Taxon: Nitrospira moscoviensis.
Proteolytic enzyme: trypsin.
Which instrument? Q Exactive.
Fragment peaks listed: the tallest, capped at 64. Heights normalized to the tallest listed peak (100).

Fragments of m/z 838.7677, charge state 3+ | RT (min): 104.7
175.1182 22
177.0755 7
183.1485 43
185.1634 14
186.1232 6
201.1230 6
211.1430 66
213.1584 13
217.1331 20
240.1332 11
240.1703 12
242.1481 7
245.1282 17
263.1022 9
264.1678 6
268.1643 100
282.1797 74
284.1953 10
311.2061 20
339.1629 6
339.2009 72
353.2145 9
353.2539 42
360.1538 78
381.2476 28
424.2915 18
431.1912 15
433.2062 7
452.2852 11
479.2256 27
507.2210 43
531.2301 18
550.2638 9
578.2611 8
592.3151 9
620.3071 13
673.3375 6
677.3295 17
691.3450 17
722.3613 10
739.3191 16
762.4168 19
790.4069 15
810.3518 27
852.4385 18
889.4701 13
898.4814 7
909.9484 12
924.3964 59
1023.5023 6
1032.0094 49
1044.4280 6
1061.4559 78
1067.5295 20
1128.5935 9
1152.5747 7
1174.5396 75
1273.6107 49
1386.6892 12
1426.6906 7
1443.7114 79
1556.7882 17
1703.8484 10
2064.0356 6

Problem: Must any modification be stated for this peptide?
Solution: No reportable modification.

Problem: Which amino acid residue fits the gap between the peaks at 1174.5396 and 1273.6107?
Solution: The separation is 99.0711, consistent with valine (V) at residue mass 99.0684.

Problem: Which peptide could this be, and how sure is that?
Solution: LPAVAPFDFIGLVLHNASTNMMR (very strong)

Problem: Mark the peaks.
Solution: y1 175.1182, y6 739.3191, y7 810.3518, y8 924.3964, y9 1061.4559, y9++ 531.2301, y10 1174.5396, y11 1273.6107, y12 1386.6892, y13 1443.7114, y13++ 722.3613, y14 1556.7882, y15 1703.8484, y15++ 852.4385, y16++ 909.9484, y18++ 1032.0094, y19++ 1067.5295, y21++ 1152.5747, b2 211.1430, b3 282.1797, b4 381.2476, b5 452.2852, b11 1128.5935, y9-NH3 1044.4280, y13-NH3 1426.6906, y18-NH3++ 1023.5023, b3-H2O 264.1678, a2 183.1485, a4 353.2539, a5 424.2915, int LV-CO 185.1634, int LV 213.1584, int PF-CO 217.1331, int AVA 242.1481, int PF 245.1282, int FD 263.1022, int PAV 268.1643, int IGL 284.1953, int PAVA 339.2009, int PFD 360.1538, int APFD 431.1912, int DFIG 433.2062, int PFDF 507.2210, int PFDFI 620.3071, int PFDFIG 677.3295

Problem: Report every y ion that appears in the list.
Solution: y1, y6, y7, y8, y9, y10, y11, y12, y13, y14, y15, y16, y18, y19 and y21.

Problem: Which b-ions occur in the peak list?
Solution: b2, b3, b4, b5 and b11.